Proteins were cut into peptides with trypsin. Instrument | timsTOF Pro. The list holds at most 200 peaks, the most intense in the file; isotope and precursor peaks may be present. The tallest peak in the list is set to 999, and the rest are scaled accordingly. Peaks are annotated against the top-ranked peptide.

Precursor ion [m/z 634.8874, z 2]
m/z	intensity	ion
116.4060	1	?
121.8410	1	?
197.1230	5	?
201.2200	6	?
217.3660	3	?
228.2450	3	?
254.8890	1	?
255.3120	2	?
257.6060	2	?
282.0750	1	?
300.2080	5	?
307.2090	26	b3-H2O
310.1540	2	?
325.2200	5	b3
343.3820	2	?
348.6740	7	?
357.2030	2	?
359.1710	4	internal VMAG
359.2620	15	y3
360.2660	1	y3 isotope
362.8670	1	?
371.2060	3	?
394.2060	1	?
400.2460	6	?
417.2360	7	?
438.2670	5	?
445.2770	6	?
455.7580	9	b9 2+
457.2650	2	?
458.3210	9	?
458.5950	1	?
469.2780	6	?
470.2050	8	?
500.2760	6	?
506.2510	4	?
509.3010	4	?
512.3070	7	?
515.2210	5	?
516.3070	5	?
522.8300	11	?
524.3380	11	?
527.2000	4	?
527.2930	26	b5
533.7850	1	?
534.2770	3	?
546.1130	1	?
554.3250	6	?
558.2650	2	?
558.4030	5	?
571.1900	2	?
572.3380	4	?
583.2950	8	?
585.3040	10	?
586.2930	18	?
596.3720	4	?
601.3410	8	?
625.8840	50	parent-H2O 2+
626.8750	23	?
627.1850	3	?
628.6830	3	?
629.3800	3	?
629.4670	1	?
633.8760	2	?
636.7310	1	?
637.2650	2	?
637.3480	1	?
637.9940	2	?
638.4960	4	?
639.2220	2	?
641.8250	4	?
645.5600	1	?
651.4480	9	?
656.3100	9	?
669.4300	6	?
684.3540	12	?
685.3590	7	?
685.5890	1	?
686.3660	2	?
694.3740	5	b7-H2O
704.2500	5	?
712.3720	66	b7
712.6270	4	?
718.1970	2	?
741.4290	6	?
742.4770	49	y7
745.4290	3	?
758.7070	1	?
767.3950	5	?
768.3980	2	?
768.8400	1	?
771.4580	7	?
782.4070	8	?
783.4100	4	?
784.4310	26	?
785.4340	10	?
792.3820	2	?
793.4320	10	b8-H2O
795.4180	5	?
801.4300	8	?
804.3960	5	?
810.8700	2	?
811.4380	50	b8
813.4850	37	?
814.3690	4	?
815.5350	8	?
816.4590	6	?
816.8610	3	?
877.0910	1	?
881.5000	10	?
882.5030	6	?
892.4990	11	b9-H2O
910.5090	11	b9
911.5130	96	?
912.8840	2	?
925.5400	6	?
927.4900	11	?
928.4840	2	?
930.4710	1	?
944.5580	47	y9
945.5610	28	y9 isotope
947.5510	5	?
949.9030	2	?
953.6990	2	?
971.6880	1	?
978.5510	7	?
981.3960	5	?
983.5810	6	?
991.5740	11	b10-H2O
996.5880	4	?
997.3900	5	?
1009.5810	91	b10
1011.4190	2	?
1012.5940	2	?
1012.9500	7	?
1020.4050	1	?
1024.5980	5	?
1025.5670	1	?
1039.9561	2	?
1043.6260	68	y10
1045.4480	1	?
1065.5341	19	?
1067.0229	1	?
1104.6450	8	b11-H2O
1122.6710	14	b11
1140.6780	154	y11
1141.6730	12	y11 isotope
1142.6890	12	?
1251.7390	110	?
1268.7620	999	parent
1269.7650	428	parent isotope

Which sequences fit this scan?
* KPVMAGQVVVLK (99%)

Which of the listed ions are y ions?
y3, y7, y9, y10 and y11.

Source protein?
Thioesterase domain-containing protein (PDIGIT_LOCUS961, A0A9W4U373), residues 256 to 267.

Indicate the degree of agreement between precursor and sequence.
m/z (calc) = 634.8916; error = -6.6 ppm.

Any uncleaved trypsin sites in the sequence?
No missed sites.